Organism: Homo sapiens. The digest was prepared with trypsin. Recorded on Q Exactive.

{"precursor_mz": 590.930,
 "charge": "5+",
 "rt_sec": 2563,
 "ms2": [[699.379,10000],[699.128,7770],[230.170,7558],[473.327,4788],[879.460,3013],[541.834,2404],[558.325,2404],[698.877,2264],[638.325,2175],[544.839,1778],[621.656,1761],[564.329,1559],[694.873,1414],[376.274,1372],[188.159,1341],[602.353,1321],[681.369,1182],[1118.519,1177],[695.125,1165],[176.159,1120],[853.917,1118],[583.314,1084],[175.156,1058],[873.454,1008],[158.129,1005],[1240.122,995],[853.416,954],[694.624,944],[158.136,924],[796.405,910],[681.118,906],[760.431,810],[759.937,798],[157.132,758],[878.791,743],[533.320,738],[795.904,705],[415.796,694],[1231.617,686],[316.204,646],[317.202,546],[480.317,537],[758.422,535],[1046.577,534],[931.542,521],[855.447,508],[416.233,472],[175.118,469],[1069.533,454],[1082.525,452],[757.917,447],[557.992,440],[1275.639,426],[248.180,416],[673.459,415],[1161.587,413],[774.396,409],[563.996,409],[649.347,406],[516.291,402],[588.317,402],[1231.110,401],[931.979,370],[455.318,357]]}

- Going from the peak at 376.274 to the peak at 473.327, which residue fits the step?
  The difference is 97.053, which corresponds to proline (P), residue mass 97.053.

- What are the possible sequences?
  [+229.1629]-GEK[+229.1629]EEEDK[+229.1629]DDEEK[+229.1629]PK[+229.1629]
Confidence in the match: 0.99

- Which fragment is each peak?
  {"230.170": "cleaved tag", "376.274": "y1", "415.796": "y3^2", "416.233": "b2", "455.318": "y2-H2O", "473.327": "y2", "480.317": "y4^2", "516.291": "b5^2", "544.839": "y5^2", "583.314": "b9^3", "588.317": "int DK[+229.1629]D", "602.353": "y6^2", "621.656": "b10^3", "638.325": "b7^2", "931.979": "b10^2", "1275.639": "b7"}

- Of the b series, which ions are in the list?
  b2, b5, b7, b9 and b10.

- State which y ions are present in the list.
  y1, y2, y3, y4, y5 and y6.

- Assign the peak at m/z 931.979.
  The ion b10^2 gives the peak at m/z 931.979; it corresponds to the first 10 residues (GEKEEEDKDD), charge 2+.